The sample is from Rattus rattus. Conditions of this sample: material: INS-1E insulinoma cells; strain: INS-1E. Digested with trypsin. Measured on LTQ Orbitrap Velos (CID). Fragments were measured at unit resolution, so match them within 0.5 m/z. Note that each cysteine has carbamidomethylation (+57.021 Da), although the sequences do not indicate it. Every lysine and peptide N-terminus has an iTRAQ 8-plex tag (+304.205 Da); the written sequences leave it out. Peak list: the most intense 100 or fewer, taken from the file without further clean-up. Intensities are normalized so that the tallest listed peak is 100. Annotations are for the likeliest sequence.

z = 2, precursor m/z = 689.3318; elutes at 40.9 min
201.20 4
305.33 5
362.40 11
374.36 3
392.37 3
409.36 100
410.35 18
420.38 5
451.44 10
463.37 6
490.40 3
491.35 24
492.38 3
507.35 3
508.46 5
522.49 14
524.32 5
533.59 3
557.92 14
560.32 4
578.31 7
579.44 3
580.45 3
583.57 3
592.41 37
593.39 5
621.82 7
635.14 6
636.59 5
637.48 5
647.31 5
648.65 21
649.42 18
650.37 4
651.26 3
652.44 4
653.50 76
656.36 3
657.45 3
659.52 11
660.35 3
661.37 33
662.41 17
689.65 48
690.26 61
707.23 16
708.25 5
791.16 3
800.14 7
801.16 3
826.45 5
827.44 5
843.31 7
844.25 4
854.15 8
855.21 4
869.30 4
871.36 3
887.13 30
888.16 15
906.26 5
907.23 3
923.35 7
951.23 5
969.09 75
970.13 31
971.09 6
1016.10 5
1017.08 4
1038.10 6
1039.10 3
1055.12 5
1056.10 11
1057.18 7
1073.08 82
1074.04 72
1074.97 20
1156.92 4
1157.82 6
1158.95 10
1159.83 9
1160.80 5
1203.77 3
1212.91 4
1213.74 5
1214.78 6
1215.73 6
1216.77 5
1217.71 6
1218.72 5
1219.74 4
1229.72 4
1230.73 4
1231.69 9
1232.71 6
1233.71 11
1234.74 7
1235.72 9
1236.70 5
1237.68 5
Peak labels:
- 409.36: y3 +SFR
- 887.13: y7
- 362.40: b1 +G
- 491.35: b2 +E
- 578.31: b3 +S
- 707.23: b4 +E
- 969.09: b6 +FD
- 869.30: y7-18
- 560.32: b3-18
- 410.35: y3+i
- 492.38: b2+i
- 579.44: b3+i
- 708.25: b4+i
- 888.16: y7+i
- 970.13: b6+i
Best candidate: GESEFDSFR
Chance of being right: 99%
Elemental formula: C53[13C]7H88N15[15N]O21
Calculated monoisotopic mass: 1376.6515 Da
Explained intensity: 28%
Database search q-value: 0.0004
Protein: 3'-5' RNA helicase YTHDC2 (Ythdc2, A0A8I5ZKH1)
Neutral mass: 1376.649 Da
Residues the ladder does not order: F5-D6, S7-R9